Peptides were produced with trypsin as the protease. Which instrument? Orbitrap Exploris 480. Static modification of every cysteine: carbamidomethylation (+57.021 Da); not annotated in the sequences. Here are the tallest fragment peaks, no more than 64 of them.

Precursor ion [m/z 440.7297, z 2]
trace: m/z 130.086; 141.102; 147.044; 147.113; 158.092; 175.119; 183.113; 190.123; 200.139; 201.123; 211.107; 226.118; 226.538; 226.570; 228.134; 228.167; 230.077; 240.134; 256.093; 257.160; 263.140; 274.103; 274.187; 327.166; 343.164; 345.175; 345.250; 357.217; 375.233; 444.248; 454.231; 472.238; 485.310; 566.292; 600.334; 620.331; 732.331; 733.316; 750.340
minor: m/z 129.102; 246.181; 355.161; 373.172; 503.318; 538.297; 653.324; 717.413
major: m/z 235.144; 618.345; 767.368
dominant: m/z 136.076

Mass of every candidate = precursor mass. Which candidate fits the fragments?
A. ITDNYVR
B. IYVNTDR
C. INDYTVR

C (INDYTVR).

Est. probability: 99%
Identified fragments: 136.076 is Y immonium | 767.368 is y6 | 653.324 is y5 | 538.297 is y4 | 750.340 is y6-NH3 | 175.119 is y1 | 375.233 is y3 | 183.113 is TV-H2O internal | 211.107 is b2-NH3 | 228.134 is b2 | 274.187 is y2 | 201.123 is TV internal | 257.160 is y2-NH3 | 327.166 is y5²⁺ | 230.077 is ND internal | 343.164 is b3 | 200.139 is a2 | 158.092 is y1-NH3
Probable second peptide in the scan: YVDGTVVK, charge 2, m/z 440.74; its peaks: 147.113 is y1 | 246.181 is y2 | 263.140 is b2 | 345.250 is y3 | 503.318 is y5 | 618.345 is y6 | 717.413 is y7